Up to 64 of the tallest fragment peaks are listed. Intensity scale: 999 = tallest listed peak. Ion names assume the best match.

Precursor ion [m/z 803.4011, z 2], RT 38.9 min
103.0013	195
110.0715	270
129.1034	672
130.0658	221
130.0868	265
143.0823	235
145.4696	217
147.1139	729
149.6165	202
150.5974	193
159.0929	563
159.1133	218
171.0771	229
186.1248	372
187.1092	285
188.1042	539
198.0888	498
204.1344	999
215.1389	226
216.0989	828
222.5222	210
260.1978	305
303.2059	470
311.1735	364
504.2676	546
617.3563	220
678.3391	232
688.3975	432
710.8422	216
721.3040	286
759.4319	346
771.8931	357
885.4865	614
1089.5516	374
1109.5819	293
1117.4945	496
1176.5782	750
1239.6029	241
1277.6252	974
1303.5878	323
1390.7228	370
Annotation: 147.1139 [y1] | 260.1978 [y2] | 504.2676 [y4] | 617.3563 [y5] | 688.3975 [y6] | 759.4319 [y7] | 1089.5516 [y10] | 1176.5782 [y11] | 1277.6252 [y12] | 1390.7228 [y13] | 216.0989 [b2] | 129.1034 [y1-H2O] | 130.0868 [y1-NH3] | 198.0888 [b2-H2O] | 311.1735 [b3-H2O] | 188.1042 [a2] | 143.0823 [int. AA] | 215.1389 [int. TL]
Ranking: {"NTLTSSNEAALEDIK": "very likely"}
Molecular formula: C66H112N18O28; Calculated monoisotopic mass: 1604.7893 Da; Error: -1.1 ppm; Cleavages seen: 10 of 14; From protein: Mitochondrial 15S rRNA processing factor CCM1 (CCM1, P48237); Organism: Saccharomyces cerevisiae; Measured neutral mass: 1604.788 Da

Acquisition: organism=Saccharomyces cerevisiae. Experimental condition: material: mitochondria; genotype: wild type; method: Orbitrap Exploris 480, DDA positive mode. Protein digestion was performed with trypsin. The fragments were produced by HCD.